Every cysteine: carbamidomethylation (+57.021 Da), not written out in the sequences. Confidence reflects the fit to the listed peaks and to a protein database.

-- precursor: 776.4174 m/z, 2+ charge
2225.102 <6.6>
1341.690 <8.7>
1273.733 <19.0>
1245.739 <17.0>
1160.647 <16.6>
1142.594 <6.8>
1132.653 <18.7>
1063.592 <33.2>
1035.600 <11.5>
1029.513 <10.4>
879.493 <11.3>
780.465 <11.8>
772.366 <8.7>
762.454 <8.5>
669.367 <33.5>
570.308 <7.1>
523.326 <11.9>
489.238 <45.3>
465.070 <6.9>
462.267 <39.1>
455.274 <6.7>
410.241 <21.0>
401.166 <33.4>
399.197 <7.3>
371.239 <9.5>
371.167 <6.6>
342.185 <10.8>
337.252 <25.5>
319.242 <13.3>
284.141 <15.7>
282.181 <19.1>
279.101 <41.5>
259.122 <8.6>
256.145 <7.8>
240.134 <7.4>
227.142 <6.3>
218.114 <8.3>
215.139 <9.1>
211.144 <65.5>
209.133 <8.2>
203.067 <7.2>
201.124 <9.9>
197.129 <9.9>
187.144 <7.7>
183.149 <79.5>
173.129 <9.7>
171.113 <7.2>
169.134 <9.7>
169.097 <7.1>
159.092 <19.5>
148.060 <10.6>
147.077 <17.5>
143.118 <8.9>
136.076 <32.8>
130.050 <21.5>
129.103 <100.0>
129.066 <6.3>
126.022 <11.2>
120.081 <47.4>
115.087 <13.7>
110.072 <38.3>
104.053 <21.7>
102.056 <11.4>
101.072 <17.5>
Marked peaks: 148.060 y1 +E | 279.101 y2 +M | 489.238 y4 +PL | 772.366 y6 +PW | 1029.513 y8 +KE | 1142.594 y9 +L | 1341.690 y11 +AQ | 211.144 b2 +PL | 282.181 b3 +A | 410.241 b4 +Q | 523.326 b5 +L | 780.465 b7 +KE | 1063.592 b9 +PW | 1160.647 b10 +P | 1273.733 b11 +L | 130.050 y1-H2O | 762.454 b7-H2O | 183.149 a2 | 1035.600 a9 | 1132.653 a10 | 1245.739 a11 | 256.145 internal PW-CO | 284.141 internal PW | 342.185 internal PLM | 101.072 immonium Q | 102.056 immonium E | 104.053 immonium M | 159.092 immonium W
Putative peptide: PLAQLKEPWPLME, probability 99%
Mods: none; Chemical formula: C73H114N16O19S; Error: +2.3 ppm; Share of listed intensity explained: 50%; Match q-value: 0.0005; Order not fixed by the main ion series: P1-L2, K6-E7, P8-W9

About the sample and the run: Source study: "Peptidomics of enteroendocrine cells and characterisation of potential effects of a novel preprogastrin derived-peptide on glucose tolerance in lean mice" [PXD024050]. This sample is of Mus musculus origin. Digestion: none; peptides measured without protease treatment. Which instrument? Q Exactive.